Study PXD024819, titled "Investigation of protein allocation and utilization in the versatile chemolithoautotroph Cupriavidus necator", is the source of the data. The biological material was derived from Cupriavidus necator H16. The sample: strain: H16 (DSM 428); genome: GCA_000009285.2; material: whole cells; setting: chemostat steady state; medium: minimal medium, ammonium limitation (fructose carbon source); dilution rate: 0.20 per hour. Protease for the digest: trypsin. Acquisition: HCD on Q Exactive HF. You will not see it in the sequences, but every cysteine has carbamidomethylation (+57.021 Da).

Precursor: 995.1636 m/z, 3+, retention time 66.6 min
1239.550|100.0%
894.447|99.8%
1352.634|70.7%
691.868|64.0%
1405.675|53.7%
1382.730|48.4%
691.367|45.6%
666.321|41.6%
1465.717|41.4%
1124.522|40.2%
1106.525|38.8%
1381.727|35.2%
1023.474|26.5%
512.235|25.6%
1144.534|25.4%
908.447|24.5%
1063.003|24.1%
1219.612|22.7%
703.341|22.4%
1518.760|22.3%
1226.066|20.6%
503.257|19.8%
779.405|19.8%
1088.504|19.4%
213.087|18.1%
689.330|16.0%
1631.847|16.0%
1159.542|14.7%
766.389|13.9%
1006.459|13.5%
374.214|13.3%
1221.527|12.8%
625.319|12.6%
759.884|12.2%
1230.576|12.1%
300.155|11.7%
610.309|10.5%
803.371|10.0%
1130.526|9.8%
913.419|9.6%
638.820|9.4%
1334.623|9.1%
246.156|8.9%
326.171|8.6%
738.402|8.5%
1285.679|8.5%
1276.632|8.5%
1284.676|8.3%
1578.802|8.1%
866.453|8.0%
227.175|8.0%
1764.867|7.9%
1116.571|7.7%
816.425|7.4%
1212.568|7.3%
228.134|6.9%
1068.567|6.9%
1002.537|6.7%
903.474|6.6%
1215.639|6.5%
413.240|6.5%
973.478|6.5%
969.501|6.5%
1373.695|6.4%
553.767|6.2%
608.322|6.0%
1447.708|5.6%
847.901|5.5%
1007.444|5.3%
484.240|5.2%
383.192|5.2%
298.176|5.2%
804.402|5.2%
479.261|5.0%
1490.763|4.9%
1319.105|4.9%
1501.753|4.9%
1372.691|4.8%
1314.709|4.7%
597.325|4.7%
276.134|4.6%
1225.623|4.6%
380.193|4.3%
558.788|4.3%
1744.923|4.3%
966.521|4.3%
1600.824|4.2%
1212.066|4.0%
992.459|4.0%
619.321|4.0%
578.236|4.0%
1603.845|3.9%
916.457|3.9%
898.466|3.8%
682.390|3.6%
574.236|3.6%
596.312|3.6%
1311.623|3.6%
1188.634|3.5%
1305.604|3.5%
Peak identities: y2 (246.156) | y3 (374.214) | y4 (503.257) | y5 (666.321) | y6 (779.405) | y7 (908.447) | y8 (1023.474) | y8^2 (512.235) | y9 (1124.522) | y10 (1239.550) | y11 (1352.634) | y12 (1465.717) | y13 (1578.802) | y15 (1764.867) | b5 (619.321) | b6 (766.389) | b7 (894.447) | b9 (1106.525) | b9^2 (553.767) | b10 (1219.612) | b10^2 (610.309) | b11 (1276.632) | b11^2 (638.820) | b12 (1405.675) | b12^2 (703.341) | b13 (1518.760) | b13^2 (759.884) | b14 (1631.847) | b14^2 (816.425) | b15 (1744.923) | y11-18 (1334.623) | y12-18 (1447.708) | a7 (866.453) | a13 (1490.763) | a14 (1603.845) | PD internal (213.087) | IL internal (227.175) | FQ internal (276.134) | IGE internal (300.155) | PDI internal (326.171) | PDIG internal (383.192) | IGEI internal (413.240) | PDIGEI internal (625.319)
What it could be:
1. AIRDYFQPDIGEILIDTDEIYEQAR | 99%
Source protein: Ribonuclease E (cafA2, Q0K8K8)
Organism: Cupriavidus necator
Residues whose order the peaks leave open: A1-Y5, P8-D9, A24-R25